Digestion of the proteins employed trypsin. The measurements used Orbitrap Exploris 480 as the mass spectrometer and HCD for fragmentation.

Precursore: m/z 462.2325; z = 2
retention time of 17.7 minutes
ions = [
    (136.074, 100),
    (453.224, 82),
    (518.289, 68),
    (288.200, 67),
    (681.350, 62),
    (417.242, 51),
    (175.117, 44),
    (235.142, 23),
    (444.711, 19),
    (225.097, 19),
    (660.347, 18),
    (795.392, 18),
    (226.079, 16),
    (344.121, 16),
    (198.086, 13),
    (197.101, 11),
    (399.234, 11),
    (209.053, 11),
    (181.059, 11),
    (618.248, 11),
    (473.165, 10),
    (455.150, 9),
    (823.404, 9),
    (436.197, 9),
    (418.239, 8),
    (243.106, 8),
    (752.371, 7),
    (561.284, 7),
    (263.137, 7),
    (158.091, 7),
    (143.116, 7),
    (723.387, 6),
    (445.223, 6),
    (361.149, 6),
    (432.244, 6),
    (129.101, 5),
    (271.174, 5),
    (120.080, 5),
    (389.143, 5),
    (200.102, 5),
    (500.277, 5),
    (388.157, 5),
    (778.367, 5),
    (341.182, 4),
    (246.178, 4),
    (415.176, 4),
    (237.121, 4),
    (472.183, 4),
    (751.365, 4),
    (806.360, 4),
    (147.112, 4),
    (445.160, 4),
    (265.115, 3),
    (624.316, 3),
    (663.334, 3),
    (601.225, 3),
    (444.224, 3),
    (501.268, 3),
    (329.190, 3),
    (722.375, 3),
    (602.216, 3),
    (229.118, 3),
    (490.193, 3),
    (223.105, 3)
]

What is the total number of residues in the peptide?
Number of residues: 7.

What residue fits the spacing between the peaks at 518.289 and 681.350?
The step is 163.061; tyrosine (Y) has residue mass 163.063 and matches it.

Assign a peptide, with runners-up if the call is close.
QNYTEIR - confident, 99%

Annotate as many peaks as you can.
136.074 is imm(Y); 158.091 is y1-NH3; 175.117 is y1; 225.097 is b2-H2O; 226.079 is b2-NH3; 237.121 is internal YT-CO; 243.106 is b2; 265.115 is internal YT; 271.174 is y2-NH3; 288.200 is y2; 341.182 is y5(2+); 388.157 is b3-H2O; 389.143 is b3-NH3; 399.234 is y3-H2O; 417.242 is y3; 453.224 is precursor-H2O(2+); 490.193 is b4-NH3; 500.277 is y4-H2O; 518.289 is y4; 618.248 is b5-H2O; 663.334 is y5-H2O; 681.350 is y5; 778.367 is y6-NH3; 795.392 is y6

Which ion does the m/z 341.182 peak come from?
m/z 341.182 corresponds to y5(2+), i.e. the last 5 residues (YTEIR), charge 2+.

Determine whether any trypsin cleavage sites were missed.
Zero.

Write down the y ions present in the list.
y1, y2, y3, y4, y5 and y6.